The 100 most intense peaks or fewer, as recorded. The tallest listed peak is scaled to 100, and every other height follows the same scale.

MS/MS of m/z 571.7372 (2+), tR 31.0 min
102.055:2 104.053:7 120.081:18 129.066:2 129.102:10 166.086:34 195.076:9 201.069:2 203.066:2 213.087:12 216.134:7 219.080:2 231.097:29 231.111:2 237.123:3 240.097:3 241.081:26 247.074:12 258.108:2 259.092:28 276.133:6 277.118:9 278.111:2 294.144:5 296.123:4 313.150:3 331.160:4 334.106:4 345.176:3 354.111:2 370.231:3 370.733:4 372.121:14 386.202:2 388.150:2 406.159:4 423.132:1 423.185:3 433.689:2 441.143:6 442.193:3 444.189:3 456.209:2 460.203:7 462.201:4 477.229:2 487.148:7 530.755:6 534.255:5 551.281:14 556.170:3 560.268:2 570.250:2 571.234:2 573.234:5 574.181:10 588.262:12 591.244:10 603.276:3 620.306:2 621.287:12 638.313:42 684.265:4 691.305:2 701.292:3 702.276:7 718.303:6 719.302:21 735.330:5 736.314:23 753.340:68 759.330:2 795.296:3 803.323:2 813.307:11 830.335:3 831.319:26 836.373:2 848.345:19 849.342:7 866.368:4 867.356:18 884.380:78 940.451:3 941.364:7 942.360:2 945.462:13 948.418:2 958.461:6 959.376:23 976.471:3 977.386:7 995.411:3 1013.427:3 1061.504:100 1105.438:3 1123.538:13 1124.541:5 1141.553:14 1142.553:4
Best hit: EEMDSKEQF, probability 0.99
PTMs: none | Explained intensity: 61% | Bonds covered: 8 of 8 | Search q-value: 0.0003 | Species: Homo sapiens | Precursor neutral mass: 1141.460 Da
Peak labels: 102.055 a1; 104.053 immonium M; 120.081 immonium F; 166.086 y1; 203.066 internal DS; 216.134 internal SK; 219.080 internal MD-CO; 231.097 a2; 240.097 internal EQ-H2O; 241.081 b2-H2O; 247.074 internal MD; 258.108 internal EQ; 259.092 b2; 276.133 y2-H2O; 277.118 y2-NH3; 294.144 y2; 313.150 internal DSK-H2O; 331.160 internal DSK; 334.106 internal MDS; 345.176 internal SKE; 372.121 b3-H2O; 386.202 internal KEQ; 406.159 y3-NH3; 423.185 y3; 433.689 y7-H2O^2; 460.203 internal DSKE; 462.201 internal MDSK; 487.148 b4-H2O; 534.255 y4-NH3; 551.281 y4; 574.181 b5-H2O; 620.306 y5-H2O; 621.287 y5-NH3; 638.313 y5; 702.276 b6-H2O; 735.330 y6-H2O; 736.314 y6-NH3; 753.340 y6; 831.319 b7-H2O; 866.368 y7-H2O; 867.356 y7-NH3; 884.380 y7; 959.376 b8-H2O; 977.386 b8; 995.411 y8-H2O; 1013.427 y8

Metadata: Derived from Homo sapiens. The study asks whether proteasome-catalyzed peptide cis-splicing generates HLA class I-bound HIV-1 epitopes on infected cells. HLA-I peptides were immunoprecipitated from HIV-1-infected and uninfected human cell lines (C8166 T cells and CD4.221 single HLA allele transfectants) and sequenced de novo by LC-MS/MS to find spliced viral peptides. Cells lysed, HLA-I complexes immunoprecipitated with W6/32, peptides acid-eluted, RP-HPLC fractionated (odd/even pools without beta2-microglobulin), label-free LC-MS/MS on Orbitrap Fusion Lumos with de novo sequencing. Conditions of this sample: strain: C8166; material: T cell line cells; treatment: HIV-1 IIIB infection; extract: HLA class I-bound peptides (W6/32 immunoprecipitation). Digestion enzyme: none used. Spectra were acquired on Orbitrap Fusion Lumos.